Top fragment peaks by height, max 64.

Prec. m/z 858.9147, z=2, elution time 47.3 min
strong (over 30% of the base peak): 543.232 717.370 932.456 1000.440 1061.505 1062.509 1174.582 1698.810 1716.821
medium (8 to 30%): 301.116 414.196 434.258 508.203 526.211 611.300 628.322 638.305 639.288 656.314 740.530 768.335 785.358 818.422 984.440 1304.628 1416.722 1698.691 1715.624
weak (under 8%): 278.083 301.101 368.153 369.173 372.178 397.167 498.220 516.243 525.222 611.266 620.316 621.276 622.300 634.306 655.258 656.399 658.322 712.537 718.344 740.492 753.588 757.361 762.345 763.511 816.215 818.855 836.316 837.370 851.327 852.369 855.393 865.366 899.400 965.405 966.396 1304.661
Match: GNELELENTPGESLSK 99%
Modifications: none
Mass error: -3.8 ppm
Intensity explained: 62%
Bonds covered: 9 of 15
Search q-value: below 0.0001
Protein: ATP binding cassette subfamily B member 1 (ABCB1, A0A3Q1MB23)
Position in protein: 640-655
Order taken from the database: G1-E3, G11-E12, S13-K16
Explained peaks:
y(4): 434.258
y(6): 620.316
y(7): 717.370
y(8): 818.422
y(9): 932.456
y(10): 1061.505
y(11): 1174.582
y(13): 1416.722
b(3): 301.116
b(4): 414.196
b(5): 543.232
b(6): 656.314
b(7): 785.358
b(8): 899.400
b(9): 1000.440
b(4)-NH3: 397.167
b(5)-H2O: 525.222
b(5)-NH3: 526.211
b(6)-H2O: 638.305
b(6)-NH3: 639.288
b(7)-NH3: 768.335
a(6): 628.322
a(7): 757.361
y(10) M+1: 1062.509

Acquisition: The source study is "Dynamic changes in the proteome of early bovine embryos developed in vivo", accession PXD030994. The biological source of the sample is Bos taurus. Sample details: strain: Holstein (donor dams); material: pooled embryos; setting: developed in vivo; time: 8-12 cell stage. Proteolysis was carried out with trypsin. Which instrument? timsTOF Pro.